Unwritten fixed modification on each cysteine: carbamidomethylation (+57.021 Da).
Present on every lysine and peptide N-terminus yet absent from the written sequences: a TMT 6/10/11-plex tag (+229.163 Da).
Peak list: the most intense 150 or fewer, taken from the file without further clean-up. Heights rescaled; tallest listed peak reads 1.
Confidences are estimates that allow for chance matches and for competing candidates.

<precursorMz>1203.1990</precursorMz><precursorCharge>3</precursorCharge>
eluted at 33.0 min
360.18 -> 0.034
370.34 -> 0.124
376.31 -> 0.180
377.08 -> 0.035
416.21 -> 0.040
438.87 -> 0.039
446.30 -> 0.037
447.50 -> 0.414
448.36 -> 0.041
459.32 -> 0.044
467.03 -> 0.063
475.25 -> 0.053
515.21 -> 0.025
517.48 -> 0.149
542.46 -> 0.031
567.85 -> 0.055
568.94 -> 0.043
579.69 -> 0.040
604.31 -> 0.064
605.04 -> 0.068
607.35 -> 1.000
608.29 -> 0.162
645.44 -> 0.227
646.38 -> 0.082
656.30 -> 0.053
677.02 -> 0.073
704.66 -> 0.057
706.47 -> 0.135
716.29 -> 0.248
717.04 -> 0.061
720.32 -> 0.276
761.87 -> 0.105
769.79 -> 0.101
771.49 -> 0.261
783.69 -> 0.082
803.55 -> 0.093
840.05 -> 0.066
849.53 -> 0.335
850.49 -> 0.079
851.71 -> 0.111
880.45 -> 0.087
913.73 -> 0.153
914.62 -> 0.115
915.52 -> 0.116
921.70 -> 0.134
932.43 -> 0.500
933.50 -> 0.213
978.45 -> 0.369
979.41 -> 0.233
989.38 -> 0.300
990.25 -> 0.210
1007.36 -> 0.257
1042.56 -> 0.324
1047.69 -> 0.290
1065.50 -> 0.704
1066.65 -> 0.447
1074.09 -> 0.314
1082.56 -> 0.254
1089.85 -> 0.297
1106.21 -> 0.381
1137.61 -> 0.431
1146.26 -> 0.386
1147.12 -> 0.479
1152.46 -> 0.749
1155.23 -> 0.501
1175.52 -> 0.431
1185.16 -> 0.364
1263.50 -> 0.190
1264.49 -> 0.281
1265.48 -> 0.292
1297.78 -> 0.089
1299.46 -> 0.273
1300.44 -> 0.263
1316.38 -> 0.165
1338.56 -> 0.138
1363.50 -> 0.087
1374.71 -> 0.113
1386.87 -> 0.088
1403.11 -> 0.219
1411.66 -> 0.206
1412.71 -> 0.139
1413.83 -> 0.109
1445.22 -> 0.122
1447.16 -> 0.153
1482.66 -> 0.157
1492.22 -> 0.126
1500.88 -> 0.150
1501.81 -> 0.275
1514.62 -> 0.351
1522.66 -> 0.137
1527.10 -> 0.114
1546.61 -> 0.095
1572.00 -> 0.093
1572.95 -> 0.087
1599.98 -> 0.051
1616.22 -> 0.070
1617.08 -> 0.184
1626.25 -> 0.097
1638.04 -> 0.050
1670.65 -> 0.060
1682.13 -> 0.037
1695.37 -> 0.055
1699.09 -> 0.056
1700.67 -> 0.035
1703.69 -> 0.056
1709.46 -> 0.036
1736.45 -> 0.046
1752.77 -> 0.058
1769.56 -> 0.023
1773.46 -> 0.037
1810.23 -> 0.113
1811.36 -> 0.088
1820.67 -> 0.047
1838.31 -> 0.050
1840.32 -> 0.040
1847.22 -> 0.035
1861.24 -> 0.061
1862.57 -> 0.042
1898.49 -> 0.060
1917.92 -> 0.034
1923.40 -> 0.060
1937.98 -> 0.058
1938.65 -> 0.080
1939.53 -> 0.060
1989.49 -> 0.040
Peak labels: 376.31 [y_1 +K] | 607.35 [y_3 +CA] | 720.32 [y_4 +L] | 849.53 [y_5 +E] | 978.45 [y_6 +E] | 1065.50 [y_7 +S] | 1264.49 [y_9 +AQ] | 1411.66 [y_10 +F] | 706.47 [y_10++] | 1047.69 [y_15++] | 1155.23 [y_17++ +SQ] | 1338.56 [y_20++ +GYF] | 1403.11 [y_21++ +E] | 1546.61 [y_24++ +QAS] | 416.21 [b_2 +EG] | 716.29 [b_5 +TQA] | 932.43 [b_7 +SE] | 989.38 [b_8 +G] | 1152.46 [b_9 +Y] | 1299.46 [b_10 +F] | 1514.62 [b_12 +SQ] | 1938.65 [b_15 +S[Phospho]QE] | 1175.52 [y_8-H2O] | 1522.66 [y_11-H2O] | 1106.21 [y_17-H3PO4++] | 1616.22 [y_26-H2O++] | 1089.85 [b_17-H2O++] | 1492.22 [b_24-H2O++] | 608.29 [y_3 isotope] | 850.49 [y_5 isotope] | 933.50 [b_7 isotope] | 979.41 [y_6 isotope] | 990.25 [b_8 isotope] | 1066.65 [y_7 isotope] | 1300.44 [b_10 isotope] | 1412.71 [y_10 isotope] | 1939.53 [b_15 isotope]
ID: EGTQASEGYFSQS[Phospho]QEEEFAQSEELCAK [uncertain, 50%]; EGTQASEGYFS[Phospho]QSQEEEFAQSEELCAK [uncertain, 45%]
Source protein: Drebrin (DBN1, Q16643)
Taxon: Homo sapiens

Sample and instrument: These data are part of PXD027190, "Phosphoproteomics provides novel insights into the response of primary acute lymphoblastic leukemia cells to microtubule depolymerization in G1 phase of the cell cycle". The sample comes from Homo sapiens. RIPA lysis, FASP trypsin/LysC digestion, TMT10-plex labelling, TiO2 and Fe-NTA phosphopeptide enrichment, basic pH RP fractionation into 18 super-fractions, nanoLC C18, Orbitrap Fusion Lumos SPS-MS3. Recorded for this sample: strain: ALL-5 primary acute lymphoblastic leukemia cells; material: cells (G1 phase, elutriated); health: acute lymphoblastic leukemia; medium: Iscove's Modified Dulbecco's Medium with supplements; extract: phosphopeptide enriched (TiO2 and Fe-NTA). Digestion: trypsin. Analysis was carried out on Orbitrap Fusion Lumos. Low-resolution MS/MS; allow 0.5 m/z on fragment masses.